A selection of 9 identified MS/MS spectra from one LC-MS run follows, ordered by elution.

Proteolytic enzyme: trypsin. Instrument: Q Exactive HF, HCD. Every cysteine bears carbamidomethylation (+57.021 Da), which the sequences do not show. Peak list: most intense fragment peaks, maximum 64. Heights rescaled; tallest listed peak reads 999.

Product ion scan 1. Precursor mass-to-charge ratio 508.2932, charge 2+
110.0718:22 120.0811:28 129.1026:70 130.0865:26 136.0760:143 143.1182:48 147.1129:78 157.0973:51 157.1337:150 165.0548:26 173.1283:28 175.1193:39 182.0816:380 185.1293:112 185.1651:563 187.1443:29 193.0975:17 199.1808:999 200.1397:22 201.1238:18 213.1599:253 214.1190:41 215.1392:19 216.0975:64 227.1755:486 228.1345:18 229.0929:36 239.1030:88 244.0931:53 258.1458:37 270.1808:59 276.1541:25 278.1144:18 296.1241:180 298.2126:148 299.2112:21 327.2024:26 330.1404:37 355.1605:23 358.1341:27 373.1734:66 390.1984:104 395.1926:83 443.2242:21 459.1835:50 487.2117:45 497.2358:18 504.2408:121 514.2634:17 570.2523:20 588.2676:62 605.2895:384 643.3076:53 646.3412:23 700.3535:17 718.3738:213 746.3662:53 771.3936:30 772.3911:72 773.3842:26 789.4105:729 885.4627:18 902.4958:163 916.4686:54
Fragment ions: 147.1129 -> y1; 276.1541 -> y2; 390.1984 -> y3; 504.2408 -> y4; 605.2895 -> y5; 718.3738 -> y6; 789.4105 -> y7; 902.4958 -> y8; 227.1755 -> b2; 298.2126 -> b3; 129.1026 -> y1-H2O; 130.0865 -> y1-NH3; 258.1458 -> y2-H2O; 373.1734 -> y3-NH3; 487.2117 -> y4-NH3; 588.2676 -> y5-NH3; 771.3936 -> y7-H2O; 772.3911 -> y7-NH3; 885.4627 -> y8-NH3; 199.1808 -> a2; 157.1337 -> LA-CO internal; 185.1293 -> LA internal; 187.1443 -> IT-CO internal; 215.1392 -> IT internal; 216.0975 -> TN internal; 229.0929 -> NN internal; 244.0931 -> NE internal; 330.1404 -> TNN internal; 358.1341 -> NNE internal; 443.2242 -> ITNN internal; 459.1835 -> TNNE internal
Suggested sequence: ILAITNNEK
Probability: 0.99

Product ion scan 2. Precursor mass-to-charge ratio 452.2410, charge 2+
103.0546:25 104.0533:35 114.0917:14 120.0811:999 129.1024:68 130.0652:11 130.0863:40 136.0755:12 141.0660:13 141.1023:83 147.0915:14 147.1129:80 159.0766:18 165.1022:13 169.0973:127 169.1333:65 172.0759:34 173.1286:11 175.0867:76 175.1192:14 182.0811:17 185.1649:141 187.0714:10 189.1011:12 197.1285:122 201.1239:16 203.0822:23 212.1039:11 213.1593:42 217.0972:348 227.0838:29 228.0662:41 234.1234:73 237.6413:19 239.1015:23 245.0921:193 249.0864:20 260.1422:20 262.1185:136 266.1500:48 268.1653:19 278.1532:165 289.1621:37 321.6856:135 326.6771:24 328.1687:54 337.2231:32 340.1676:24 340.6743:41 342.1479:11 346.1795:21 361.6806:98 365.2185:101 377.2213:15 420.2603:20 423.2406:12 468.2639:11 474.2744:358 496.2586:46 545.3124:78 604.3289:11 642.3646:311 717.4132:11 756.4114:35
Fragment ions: 147.1129 -> y1; 278.1532 -> y2; 377.2213 -> y3; 474.2744 -> y4; 237.6413 -> y4(2+); 545.3124 -> y5; 642.3646 -> y6; 321.6856 -> y6(2+); 756.4114 -> y7; 262.1185 -> b2; 129.1024 -> y1-H2O; 130.0863 -> y1-NH3; 260.1422 -> y2-H2O; 245.0921 -> b2-NH3; 342.1479 -> b3-NH3; 234.1234 -> a2; 141.1023 -> PA-CO internal; 169.0973 -> PA internal; 169.1333 -> PV-CO internal; 197.1285 -> PV internal; 212.1039 -> NP internal; 266.1500 -> PAP internal; 268.1653 -> APV internal; 328.1687 -> PVM internal; 365.2185 -> PAPV internal; 496.2586 -> PAPVM internal; 104.0533 -> imm. M; 120.0811 -> imm. F
Suggested sequence: FNPAPVMK
Probability: 0.99

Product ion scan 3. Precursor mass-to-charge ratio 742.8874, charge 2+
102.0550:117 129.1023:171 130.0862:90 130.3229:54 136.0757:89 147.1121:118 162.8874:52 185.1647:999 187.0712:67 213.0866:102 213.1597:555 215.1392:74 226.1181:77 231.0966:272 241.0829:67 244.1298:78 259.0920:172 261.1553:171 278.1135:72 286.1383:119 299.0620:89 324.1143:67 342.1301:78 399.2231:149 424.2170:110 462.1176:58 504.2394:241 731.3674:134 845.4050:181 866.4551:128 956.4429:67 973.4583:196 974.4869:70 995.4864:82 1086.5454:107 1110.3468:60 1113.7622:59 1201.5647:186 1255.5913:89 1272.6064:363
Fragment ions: 147.1121 -> y1; 504.2394 -> y4; 731.3674 -> y6; 845.4050 -> y7; 973.4583 -> y8; 1086.5454 -> y9; 1201.5647 -> y10; 1272.6064 -> y11; 213.1597 -> b2; 399.2231 -> b4; 129.1023 -> y1-H2O; 130.0862 -> y1-NH3; 244.1298 -> y2-H2O; 956.4429 -> y8-NH3; 1255.5913 -> y11-NH3; 185.1647 -> a2; 187.0712 -> AD internal; 286.1383 -> VAD internal
Suggested sequence: IVADLQNNLNQDK
Probability: 0.99

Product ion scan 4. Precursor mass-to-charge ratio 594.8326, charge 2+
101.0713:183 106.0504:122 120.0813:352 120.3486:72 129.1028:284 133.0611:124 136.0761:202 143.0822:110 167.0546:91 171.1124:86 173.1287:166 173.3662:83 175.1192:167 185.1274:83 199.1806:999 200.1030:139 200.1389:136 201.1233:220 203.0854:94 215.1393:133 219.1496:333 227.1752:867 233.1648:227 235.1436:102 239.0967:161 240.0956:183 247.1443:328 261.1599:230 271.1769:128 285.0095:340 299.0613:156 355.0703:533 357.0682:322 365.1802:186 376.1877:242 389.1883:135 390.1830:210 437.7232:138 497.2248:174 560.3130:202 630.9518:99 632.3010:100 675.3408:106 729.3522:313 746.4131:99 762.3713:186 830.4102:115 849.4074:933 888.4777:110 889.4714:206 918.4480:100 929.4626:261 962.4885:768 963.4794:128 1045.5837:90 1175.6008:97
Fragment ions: 175.1192 -> y1; 560.3130 -> y5; 675.3408 -> y6; 762.3713 -> y7; 849.4074 -> y8; 962.4885 -> y9; 227.1752 -> b2; 271.1769 -> y2-NH3; 199.1806 -> a2
Suggested sequence: ILISSDGNTLR
Probability: 0.99

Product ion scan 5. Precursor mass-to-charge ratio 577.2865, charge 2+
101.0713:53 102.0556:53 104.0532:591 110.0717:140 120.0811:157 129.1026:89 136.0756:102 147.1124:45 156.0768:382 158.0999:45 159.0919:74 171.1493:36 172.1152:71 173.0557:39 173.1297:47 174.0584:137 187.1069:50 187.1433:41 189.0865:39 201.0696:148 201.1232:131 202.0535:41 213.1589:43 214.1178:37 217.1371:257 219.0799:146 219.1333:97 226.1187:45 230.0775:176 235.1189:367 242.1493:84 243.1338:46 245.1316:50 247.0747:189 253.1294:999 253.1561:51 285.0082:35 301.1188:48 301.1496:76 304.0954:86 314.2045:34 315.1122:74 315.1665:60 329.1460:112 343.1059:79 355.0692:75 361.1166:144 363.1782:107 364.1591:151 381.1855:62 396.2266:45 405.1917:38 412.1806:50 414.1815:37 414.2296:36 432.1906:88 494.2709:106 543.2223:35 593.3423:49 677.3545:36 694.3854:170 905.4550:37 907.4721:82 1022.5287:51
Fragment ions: 156.0768 -> y1; 253.1294 -> y2; 381.1855 -> y3; 494.2709 -> y4; 593.3423 -> y5; 694.3854 -> y6; 1022.5287 -> y10; 247.0747 -> b2; 304.0954 -> b3; 361.1166 -> b4; 235.1189 -> y2-H2O; 363.1782 -> y3-H2O; 364.1591 -> y3-NH3; 677.3545 -> y6-NH3; 343.1059 -> b4-H2O; 543.2223 -> b6-H2O; 219.0799 -> a2; 173.0557 -> DG internal; 173.1297 -> VT-CO internal; 201.1232 -> VT internal; 213.1589 -> VL internal; 214.1178 -> GGV internal; 226.1187 -> QP internal; 230.0775 -> DGG internal; 242.1493 -> LQ internal; 314.2045 -> TVL internal; 315.1665 -> GGVT internal; 329.1460 -> DGGV internal; 101.0713 -> imm. Q; 104.0532 -> imm. M; 110.0717 -> imm. H
Suggested sequence: MDGGVTVLQPH
Probability: 0.99

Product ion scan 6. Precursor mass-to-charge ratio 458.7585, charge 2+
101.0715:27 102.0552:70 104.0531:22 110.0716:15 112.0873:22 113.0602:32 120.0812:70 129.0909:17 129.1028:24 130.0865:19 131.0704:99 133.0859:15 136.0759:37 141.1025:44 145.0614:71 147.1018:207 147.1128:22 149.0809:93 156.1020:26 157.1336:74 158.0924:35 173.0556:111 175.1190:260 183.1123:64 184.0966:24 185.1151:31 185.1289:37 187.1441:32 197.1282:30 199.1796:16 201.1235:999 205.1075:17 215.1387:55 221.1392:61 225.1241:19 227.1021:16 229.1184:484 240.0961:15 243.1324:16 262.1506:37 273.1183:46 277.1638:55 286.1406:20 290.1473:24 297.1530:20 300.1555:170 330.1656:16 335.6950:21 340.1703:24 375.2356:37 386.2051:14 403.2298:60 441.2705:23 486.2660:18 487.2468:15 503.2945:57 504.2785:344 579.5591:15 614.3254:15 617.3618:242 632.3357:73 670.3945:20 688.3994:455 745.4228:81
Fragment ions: 175.1190 -> y1; 290.1473 -> y2; 403.2298 -> y3; 504.2785 -> y4; 617.3618 -> y5; 688.3994 -> y6; 229.1184 -> b2; 300.1555 -> b3; 158.0924 -> y1-NH3; 273.1183 -> y2-NH3; 386.2051 -> y3-NH3; 486.2660 -> y4-H2O; 487.2468 -> y4-NH3; 670.3945 -> y6-H2O; 335.6950 -> y6-H2O(2+); 201.1235 -> a2; 157.1336 -> LA-CO internal; 185.1289 -> LA internal; 187.1441 -> IT-CO internal; 197.1282 -> IT-H2O internal; 215.1387 -> IT internal; 330.1656 -> TLD internal; 112.0873 -> imm. R-NH3
Suggested sequence: DLAITLDR
Probability: 0.99

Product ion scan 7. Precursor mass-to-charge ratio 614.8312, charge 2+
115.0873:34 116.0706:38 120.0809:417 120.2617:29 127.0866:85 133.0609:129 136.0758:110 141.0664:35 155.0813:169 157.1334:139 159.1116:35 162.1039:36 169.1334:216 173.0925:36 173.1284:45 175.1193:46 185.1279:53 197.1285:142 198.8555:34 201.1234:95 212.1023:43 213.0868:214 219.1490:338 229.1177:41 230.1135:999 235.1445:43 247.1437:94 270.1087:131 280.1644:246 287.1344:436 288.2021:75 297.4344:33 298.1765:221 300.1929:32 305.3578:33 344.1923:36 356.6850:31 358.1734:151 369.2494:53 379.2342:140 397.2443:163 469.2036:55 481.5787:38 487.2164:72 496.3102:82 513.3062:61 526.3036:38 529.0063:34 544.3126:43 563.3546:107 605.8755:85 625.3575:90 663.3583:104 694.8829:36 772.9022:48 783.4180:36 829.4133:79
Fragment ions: 133.0609 -> y1; 230.1135 -> y2; 287.1344 -> y3; 358.1734 -> y4; 487.2164 -> y5; 247.1437 -> b2; 344.1923 -> b3; 544.3126 -> b5; 212.1023 -> y2-H2O; 213.0868 -> y2-NH3; 270.1087 -> y3-NH3; 469.2036 -> y5-H2O; 526.3036 -> b5-H2O; 219.1490 -> a2; 127.0866 -> GP-CO internal; 155.0813 -> GP internal; 169.1334 -> VP-CO internal; 173.1284 -> VT-CO internal; 197.1285 -> VP internal; 201.1234 -> VT internal; 229.1177 -> VE internal; 280.1644 -> PVT-H2O internal; 298.1765 -> PVT internal; 300.1929 -> VTV internal; 397.2443 -> VPVT internal; 496.3102 -> PVTVV internal; 625.3575 -> PVTVVE internal; 120.0809 -> imm. F
Suggested sequence: FVPVTVVEAGPN
Probability: 0.99

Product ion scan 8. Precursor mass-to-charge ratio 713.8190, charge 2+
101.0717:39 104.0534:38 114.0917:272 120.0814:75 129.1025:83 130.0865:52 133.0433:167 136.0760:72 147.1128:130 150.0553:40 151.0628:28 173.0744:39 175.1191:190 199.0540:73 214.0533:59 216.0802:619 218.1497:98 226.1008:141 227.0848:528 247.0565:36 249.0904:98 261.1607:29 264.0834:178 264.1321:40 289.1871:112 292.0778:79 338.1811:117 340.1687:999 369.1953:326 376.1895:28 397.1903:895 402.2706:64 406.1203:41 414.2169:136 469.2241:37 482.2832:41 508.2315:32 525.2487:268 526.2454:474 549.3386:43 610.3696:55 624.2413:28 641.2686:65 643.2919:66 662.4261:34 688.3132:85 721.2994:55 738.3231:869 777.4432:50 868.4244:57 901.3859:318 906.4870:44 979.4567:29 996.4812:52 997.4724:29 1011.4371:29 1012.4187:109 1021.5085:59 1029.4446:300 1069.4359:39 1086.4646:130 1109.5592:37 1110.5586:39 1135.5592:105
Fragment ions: 147.1128 -> y1; 218.1497 -> y2; 289.1871 -> y3; 402.2706 -> y4; 549.3386 -> y5; 662.4261 -> y6; 777.4432 -> y7; 906.4870 -> y8; 1021.5085 -> y9; 1135.5592 -> y10; 292.0778 -> b2; 406.1203 -> b3; 129.1025 -> y1-H2O; 130.0865 -> y1-NH3; 133.0433 -> a1; 264.0834 -> a2; 104.0534 -> imm. M; 120.0814 -> imm. F
Suggested sequence: CMNDEDLFLAAK
Probability: 0.90

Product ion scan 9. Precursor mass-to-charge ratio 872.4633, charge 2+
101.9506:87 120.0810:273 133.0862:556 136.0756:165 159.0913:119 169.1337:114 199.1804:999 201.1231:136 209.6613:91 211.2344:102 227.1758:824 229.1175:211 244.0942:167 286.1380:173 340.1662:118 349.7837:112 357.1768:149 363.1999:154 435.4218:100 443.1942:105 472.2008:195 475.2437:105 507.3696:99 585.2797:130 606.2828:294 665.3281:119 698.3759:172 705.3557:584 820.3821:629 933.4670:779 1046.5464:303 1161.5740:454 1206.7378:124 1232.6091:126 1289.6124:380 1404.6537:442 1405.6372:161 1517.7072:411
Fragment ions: 363.1999 -> y3; 606.2828 -> y6; 705.3557 -> y7; 820.3821 -> y8; 933.4670 -> y9; 1046.5464 -> y10; 1161.5740 -> y11; 1232.6091 -> y12; 1289.6124 -> y13; 1404.6537 -> y14; 227.1758 -> b2; 698.3759 -> b7; 199.1804 -> a2; 201.1231 -> LD-CO internal; 229.1175 -> LD internal; 244.0942 -> DGA internal; 286.1380 -> LDG internal; 357.1768 -> LDGA internal
Suggested sequence: LILDGADIIDVGGESTR
Probability: 0.99